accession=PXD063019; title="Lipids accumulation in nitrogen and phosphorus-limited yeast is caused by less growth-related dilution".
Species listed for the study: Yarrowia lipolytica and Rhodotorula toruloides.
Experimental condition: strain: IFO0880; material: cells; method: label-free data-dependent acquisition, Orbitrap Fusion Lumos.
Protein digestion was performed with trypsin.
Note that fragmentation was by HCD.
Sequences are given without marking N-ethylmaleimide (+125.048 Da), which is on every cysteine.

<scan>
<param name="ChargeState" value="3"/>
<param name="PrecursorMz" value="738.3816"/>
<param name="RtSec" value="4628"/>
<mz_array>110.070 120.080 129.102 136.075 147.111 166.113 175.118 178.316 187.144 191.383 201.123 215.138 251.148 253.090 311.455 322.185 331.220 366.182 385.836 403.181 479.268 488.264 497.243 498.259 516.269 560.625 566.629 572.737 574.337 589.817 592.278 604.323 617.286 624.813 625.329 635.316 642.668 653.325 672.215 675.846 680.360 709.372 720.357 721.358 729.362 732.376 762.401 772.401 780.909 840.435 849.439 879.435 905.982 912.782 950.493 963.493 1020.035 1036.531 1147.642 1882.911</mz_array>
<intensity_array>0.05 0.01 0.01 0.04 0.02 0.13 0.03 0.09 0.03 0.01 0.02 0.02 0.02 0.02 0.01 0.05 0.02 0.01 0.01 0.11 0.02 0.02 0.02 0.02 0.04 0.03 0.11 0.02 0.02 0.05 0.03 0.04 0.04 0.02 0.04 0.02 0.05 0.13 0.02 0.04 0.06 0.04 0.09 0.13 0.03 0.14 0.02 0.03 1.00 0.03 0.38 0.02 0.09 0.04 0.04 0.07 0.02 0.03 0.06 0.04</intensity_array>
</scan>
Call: SSLDIHPLGDNVLVGSYDRR
How sure: near certain
Monoisotopic mass: 2212.1236 Da
Mass error: -0.3 ppm
Backbone bonds with an ion: 12 of 19
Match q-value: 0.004
Order not shown by the fragments: G9-D10, N11-V12, L13-D18
Assigned peaks: 110.070 immonium H | 136.075 immonium Y | 166.113 y2(2+) | 175.118 y1 | 201.123 SL internal | 251.148 IH internal | 331.220 y2 | 403.181 b4 | 498.259 b5-H2O | 516.269 b5 | 589.817 y10(2+) | 592.278 y4-NH3 | 624.813 b12(2+) | 625.329 a6 | 635.316 b6-H2O | 642.668 y17(3+) | 653.325 b6 | 675.846 y12(2+) | 680.360 y18(3+) | 709.372 y19(3+) | 732.376 y13(2+) | 772.401 y14-NH3(2+) | 780.909 y14(2+) | 840.435 y15-H2O(2+) | 849.439 y15(2+) | 905.982 y16(2+) | 963.493 y17(2+) | 1020.035 y18(2+) | 1882.911 b18